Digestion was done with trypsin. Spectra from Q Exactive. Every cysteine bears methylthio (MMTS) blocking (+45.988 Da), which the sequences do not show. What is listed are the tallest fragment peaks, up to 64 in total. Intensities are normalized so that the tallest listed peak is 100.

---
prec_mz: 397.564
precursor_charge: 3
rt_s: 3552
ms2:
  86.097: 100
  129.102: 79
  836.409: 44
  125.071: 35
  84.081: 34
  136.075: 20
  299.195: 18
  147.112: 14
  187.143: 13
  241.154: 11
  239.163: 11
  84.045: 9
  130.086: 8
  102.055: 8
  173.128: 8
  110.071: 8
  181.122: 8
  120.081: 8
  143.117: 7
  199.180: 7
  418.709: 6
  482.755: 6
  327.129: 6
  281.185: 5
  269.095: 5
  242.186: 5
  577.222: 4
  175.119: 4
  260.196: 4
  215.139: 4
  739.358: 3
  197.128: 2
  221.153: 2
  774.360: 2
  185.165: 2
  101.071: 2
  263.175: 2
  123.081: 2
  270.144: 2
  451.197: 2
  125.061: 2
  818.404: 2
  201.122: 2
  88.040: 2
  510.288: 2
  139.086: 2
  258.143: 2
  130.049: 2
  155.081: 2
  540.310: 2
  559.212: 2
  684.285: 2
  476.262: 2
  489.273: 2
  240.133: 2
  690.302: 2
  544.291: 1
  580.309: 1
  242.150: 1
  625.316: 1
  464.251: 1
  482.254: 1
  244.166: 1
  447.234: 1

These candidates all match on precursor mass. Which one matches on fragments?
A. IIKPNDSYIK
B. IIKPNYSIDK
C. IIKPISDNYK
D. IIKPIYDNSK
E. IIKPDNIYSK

Which one? A, IIKPNDSYIK.

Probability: 0.99
Labelled peaks:
m/z 147.112: y1
m/z 260.196: y2
m/z 510.288: y4
m/z 625.316: y5
m/z 739.358: y6
m/z 836.409: y7
m/z 418.709: y7++
m/z 482.755: y8++
m/z 129.102: y1-H2O
m/z 130.086: y1-NH3
m/z 242.186: y2-H2O
m/z 818.404: y7-H2O
m/z 199.180: a2
m/z 327.129: internal PND
m/z 577.222: internal PNDSY
m/z 690.302: internal PNDSYI
m/z 84.081: imm. K-NH3
m/z 86.097: imm. L/I
m/z 88.040: imm. D
m/z 136.075: imm. Y